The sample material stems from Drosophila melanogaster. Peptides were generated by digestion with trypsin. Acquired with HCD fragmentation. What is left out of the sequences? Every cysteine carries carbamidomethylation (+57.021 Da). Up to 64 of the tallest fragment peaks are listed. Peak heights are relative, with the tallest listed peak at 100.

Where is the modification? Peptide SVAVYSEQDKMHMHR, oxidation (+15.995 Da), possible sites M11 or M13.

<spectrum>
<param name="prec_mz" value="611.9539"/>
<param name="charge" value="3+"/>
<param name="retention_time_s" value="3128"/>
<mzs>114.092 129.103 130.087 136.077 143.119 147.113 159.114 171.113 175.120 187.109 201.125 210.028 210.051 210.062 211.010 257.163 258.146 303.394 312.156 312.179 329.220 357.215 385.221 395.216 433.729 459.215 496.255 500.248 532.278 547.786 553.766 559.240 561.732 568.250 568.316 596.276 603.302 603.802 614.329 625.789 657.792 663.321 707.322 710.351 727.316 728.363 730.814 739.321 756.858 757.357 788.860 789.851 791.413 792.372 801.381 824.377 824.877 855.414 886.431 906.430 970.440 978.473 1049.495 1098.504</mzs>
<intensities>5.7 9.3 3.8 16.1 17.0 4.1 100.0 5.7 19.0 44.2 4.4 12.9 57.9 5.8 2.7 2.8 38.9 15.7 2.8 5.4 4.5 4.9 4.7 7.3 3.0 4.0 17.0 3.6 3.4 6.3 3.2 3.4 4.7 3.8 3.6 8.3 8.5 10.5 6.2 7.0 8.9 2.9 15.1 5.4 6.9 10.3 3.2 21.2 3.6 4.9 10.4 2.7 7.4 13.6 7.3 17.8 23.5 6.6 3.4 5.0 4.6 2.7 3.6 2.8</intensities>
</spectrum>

ion(s): y3 at 459.215 and y4 at 596.276 | fits: M13 | does not fit: M11. M13 is the site: SVAVYSEQDKMHM[+15.9949]HR.

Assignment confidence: almost certain, 99%
Fragment assignments: 136.077 [imm. Y], 143.119 [internal-VA-CO], 159.114 [a2], 171.113 [internal-VA], 175.120 [y1], 187.109 [b2], 258.146 [b3], 312.179 [y2], 329.220 [a4], 357.215 [b4], 395.216 [y3-CH4SO], 459.215 [y3], 532.278 [y4-CH4SO], 596.276 [y4], 625.789 [y10-CH4SO++], 657.792 [y10++], 663.321 [y5-CH4SO], 707.322 [y11-CH4SO++], 727.316 [y5], 730.814 [y11-NH3++], 739.321 [y11++], 756.858 [y12-CH4SO++], 757.357 [y12-CH4SO++ M+1], 788.860 [y12++], 791.413 [y6-CH4SO], 792.372 [y13-CH4SO++], 824.377 [y13++], 824.877 [y13++ M+1], 855.414 [y6], 970.440 [y7], 1098.504 [y8]